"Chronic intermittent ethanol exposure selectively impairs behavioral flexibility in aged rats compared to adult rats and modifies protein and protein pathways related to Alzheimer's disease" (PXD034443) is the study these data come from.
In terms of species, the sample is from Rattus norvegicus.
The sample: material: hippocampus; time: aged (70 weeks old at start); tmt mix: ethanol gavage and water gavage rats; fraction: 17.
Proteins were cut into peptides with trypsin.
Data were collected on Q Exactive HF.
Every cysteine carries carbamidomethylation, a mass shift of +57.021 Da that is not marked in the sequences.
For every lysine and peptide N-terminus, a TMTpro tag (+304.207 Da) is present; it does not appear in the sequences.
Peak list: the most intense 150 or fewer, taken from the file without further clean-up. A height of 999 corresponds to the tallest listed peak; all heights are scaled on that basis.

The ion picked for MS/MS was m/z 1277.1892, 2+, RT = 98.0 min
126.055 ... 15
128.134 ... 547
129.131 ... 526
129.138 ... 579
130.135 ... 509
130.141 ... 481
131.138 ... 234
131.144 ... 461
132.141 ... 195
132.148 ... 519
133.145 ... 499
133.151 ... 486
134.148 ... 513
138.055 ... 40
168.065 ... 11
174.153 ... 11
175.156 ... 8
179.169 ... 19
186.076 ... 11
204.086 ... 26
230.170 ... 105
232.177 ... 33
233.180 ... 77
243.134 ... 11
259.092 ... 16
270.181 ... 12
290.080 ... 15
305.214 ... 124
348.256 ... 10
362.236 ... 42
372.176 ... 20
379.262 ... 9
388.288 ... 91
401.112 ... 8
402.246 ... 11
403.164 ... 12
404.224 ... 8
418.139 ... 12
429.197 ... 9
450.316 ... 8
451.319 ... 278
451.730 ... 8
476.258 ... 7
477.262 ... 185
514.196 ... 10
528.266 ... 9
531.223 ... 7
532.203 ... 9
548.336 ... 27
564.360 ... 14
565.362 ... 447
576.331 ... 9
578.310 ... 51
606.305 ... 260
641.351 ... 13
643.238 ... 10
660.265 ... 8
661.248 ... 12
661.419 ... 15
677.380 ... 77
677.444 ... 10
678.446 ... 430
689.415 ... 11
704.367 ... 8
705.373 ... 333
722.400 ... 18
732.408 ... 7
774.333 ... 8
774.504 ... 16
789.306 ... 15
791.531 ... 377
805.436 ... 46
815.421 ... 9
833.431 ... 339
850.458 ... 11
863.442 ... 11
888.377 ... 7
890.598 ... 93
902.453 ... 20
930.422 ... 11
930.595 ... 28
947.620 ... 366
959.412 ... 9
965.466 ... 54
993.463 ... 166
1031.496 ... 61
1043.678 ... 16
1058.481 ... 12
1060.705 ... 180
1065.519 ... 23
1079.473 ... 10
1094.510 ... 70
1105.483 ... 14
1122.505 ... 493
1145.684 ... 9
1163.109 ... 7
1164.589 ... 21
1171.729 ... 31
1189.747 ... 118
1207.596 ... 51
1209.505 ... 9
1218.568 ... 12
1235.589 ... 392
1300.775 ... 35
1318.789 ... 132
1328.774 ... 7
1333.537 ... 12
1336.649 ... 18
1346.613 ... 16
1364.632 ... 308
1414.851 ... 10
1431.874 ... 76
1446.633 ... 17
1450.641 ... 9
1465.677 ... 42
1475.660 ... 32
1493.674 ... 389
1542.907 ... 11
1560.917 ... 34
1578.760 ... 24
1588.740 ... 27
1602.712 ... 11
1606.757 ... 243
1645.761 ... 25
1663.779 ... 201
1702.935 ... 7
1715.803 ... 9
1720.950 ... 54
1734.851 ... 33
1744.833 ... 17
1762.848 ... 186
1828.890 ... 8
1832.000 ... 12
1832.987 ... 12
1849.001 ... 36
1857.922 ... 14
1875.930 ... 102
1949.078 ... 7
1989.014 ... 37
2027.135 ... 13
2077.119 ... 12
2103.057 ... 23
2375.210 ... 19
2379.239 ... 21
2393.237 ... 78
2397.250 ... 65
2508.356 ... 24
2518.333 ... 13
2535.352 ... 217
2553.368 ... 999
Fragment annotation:
y1 +K 451.319
y2 +N 565.362
y3 +I 678.446
y4 +I 791.531
y5 +V 890.598
y6 +G 947.620
y7 +L 1060.705
y8 +E 1189.747
y9 +E 1318.789
y10 +I 1431.874
y11 +E 1560.917
y12 +C 1720.950
y13 +Q 1849.001
y15 +EV 2077.119
b1 +G 362.236
b2 +D 477.262
b3 +E 606.305
b4 +V 705.373
b5 +Q 833.431
b6 +C 993.463
b7 +E 1122.505
b8 +I 1235.589
b9 +E 1364.632
b10 +E 1493.674
b11 +L 1606.757
b12 +G 1663.779
b13 +V 1762.848
b14 +I 1875.930
b15 +I 1989.014
b16 +N 2103.057
y2-NH3 548.336
y3-NH3 661.419
y4-NH3 774.504
y6-NH3 930.595
y7-NH3 1043.678
y8-H2O 1171.729
y9-H2O 1300.775
y10-NH3 1414.851
y11-H2O 1542.907
y12-H2O 1702.935
b5-H2O 815.421
b7-NH3 1105.483
b8-NH3 1218.568
b9-H2O 1346.613
b10-H2O 1475.660
b11-H2O 1588.740
b12-H2O 1645.761
b13-H2O 1744.833
b14-H2O 1857.922
a3 578.310
a4 677.380
a5 805.436
a6 965.466
a7 1094.510
a8 1207.596
a10 1465.677
a11 1578.760
a13 1734.851
precursor 2553.368
int(EI) 243.134
int(EE) 259.092
int(LGV) 270.181
int(CE) 290.080
int(EIE) 372.176
int(CEI) 403.164
int(QCE) 418.139
int(EELG) 429.197
int(QCEI) 531.223
int(CEIE) 532.203
intact tag 305.214
reporter 128.134
reporter 129.131
reporter 129.138
reporter 130.135
reporter 130.141
reporter 131.138
reporter 131.144
reporter 132.141
reporter 132.148
reporter 133.145
reporter 133.151
reporter 134.148
Best match: GDEVQCEIEELGVIINK
Probability: 0.99
Modified residues: only the fixed ones; Calculated monoisotopic mass: 2552.3653 Da; Error: -0.6 ppm; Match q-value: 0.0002; Protein: Oxaloacetate tautomerase Fahd2a, mitochondrial (Fahd2a, B2RYW9); Protein positions: 295-311; Protein's organism: Rattus norvegicus; Measured neutral mass: 2552.364 Da; Order not shown by the fragments: none